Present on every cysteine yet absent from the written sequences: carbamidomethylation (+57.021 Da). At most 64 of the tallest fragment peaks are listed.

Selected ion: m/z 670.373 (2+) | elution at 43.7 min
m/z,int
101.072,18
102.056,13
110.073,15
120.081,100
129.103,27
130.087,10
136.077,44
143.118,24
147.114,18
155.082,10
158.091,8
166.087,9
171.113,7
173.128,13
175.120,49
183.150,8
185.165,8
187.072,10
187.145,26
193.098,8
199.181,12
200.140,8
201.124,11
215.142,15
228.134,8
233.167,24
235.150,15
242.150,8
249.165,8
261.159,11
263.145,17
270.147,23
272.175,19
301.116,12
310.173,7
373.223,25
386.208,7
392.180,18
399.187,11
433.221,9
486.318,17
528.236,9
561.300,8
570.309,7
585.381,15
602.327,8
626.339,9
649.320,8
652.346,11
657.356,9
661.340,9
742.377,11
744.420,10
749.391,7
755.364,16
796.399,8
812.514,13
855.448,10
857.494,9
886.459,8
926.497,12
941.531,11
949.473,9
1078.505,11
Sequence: [Formyl]-LQEENLVITPR
Posterior probability: 90%
Mods: formylation on the N-terminus
Molecular formula: C58H98N16O20
Calculated monoisotopic mass: 1338.7143 Da
Explained intensity: 27%
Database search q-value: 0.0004
From protein: Villin-1 (VIL1, P09327)
Protein positions: 610-620
Species: Homo sapiens
Stretches of unproven order: L1-Q2, N5-L6
Fragment assignments: 101.072: immonium Q, 102.056: immonium E, 158.091: y(1)-NH3, 175.120: y(1), 242.150: a(2), 270.147: b(2), 272.175: y(2), 373.223: y(3), 399.187: b(3), 486.318: y(4), 528.236: b(4), 585.381: y(5), 755.364: b(6), 812.514: y(7), 941.531: y(8)

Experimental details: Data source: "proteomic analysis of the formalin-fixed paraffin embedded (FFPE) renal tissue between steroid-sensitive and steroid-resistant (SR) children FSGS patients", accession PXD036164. Material from Homo sapiens was analysed. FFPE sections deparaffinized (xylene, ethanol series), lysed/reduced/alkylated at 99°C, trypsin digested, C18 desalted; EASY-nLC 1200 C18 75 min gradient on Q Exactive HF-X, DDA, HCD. Sample conditions: material: kidney biopsy, formalin-fixed paraffin-embedded; clinical group: focal segmental glomerulosclerosis (children). Enzyme used for proteolysis: trypsin. Acquired with HCD fragmentation.